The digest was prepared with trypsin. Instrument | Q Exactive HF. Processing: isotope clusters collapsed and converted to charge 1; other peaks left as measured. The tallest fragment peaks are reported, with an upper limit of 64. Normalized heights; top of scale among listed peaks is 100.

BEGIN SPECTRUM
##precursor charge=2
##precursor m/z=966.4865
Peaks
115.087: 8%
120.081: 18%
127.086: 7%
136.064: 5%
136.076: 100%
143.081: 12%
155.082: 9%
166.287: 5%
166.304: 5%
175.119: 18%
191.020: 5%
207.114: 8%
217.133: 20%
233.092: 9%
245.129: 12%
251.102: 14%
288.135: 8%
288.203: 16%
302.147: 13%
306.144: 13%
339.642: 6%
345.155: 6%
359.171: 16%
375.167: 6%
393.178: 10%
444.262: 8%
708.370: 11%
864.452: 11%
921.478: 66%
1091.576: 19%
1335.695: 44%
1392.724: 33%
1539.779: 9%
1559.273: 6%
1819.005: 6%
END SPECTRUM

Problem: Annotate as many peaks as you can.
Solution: y1 +R = 175.12 | y2 +I = 288.20 | y5 +YQE = 708.37 | y7 +GV = 864.45 | y8 +G = 921.48 | y10 +GI = 1091.58 | y12 +PF = 1335.70 | y13 +G = 1392.72 | y14 +F = 1539.78 | b2 +AA = 143.08 | b3 +Y = 306.14 | b4 +S = 393.18 | b3-H2O = 288.14 | b4-H2O = 375.17 | a2 = 115.09 | internal GP-CO = 127.09 | internal GP = 155.08 | internal PF-CO = 217.13 | internal YS-H2O = 233.09 | internal PF = 245.13 | internal YS = 251.10 | internal FGP = 302.15 | internal GPFG = 359.17 | Imm-F = 120.08 | Imm-Y = 136.08

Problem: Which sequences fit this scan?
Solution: AAYSFGPFGIGGVYQEIR (high)

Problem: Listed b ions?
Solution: b2, b3 and b4.